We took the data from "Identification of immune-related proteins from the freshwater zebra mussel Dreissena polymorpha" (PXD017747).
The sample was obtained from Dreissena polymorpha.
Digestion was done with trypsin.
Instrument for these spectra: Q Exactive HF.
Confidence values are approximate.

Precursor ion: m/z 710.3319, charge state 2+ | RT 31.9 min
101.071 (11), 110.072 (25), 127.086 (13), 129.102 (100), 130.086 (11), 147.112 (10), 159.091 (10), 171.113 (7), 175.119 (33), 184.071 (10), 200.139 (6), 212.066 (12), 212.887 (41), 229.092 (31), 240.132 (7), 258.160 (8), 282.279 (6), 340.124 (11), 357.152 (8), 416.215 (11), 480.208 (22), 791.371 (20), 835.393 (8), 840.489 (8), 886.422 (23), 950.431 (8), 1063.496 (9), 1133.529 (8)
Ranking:
* NNQLDNLQGM(+15.99)EK (prob. 99%)
PTMs: oxidation on M10; Bonds covered: 6 of 11; Organism: Dreissena polymorpha; Stretches of unproven order: N6-Q8, G9-E11
Assignments:
* 101.071 = Q immonium
* 129.102 = y1-18
* 130.086 = y1-17
* 147.112 = y1
* 212.066 = b2-17
* 229.092 = b2
* 340.124 = b3-17
* 357.152 = b3
* 416.215 = y4-64
* 480.208 = y4
* 835.393 = y7
* 886.422 = y8-64
* 950.431 = y8
* 1063.496 = y9